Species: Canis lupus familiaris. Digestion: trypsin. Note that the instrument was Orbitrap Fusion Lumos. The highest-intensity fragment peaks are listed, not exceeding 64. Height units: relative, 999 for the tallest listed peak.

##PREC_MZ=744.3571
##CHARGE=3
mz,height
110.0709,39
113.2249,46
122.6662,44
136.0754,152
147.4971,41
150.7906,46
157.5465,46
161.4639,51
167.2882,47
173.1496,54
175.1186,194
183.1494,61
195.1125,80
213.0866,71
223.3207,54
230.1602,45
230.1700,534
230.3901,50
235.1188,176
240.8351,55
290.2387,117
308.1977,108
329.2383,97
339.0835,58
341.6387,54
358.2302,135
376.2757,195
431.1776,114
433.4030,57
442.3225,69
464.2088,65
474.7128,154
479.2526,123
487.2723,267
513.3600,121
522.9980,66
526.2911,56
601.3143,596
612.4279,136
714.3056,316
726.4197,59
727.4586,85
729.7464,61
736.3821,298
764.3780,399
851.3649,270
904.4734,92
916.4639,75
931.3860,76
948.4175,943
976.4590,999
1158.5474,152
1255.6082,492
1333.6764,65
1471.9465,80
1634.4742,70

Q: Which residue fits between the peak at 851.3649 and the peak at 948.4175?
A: They sit 97.0526 apart, and that matches proline (P) (residue mass 97.0528).

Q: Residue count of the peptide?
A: It has 18 residues.

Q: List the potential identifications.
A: (tmt)-GAENYPDPPIPHSYSSDR, 99%

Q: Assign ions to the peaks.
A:
| m/z | ion |
|---|---|
| 110.0709 | Imm-H |
| 136.0754 | Imm-Y |
| 175.1186 | y1 |
| 195.1125 | internal PP |
| 213.0866 | internal PD |
| 230.1700 | intact tag |
| 235.1188 | internal PH |
| 308.1977 | internal PPI |
| 358.2302 | b2 |
| 464.2088 | y4 |
| 474.7128 | y8^2+ |
| 487.2723 | b3 |
| 601.3143 | b4 |
| 714.3056 | y6 |
| 736.3821 | a5 |
| 764.3780 | b5 |
| 851.3649 | y7 |
| 931.3860 | y8-17 |
| 948.4175 | y8 |
| 976.4590 | b7 |
| 1158.5474 | y10 |
| 1255.6082 | y11 |

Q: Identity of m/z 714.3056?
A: The m/z 714.3056 peak is y6, meaning the last 6 residues (SYSSDR), charge 1+.

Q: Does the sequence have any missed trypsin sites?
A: No.

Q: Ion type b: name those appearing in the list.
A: b2, b3, b4, b5 and b7.

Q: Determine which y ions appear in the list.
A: y1, y4, y6, y7, y8, y10 and y11.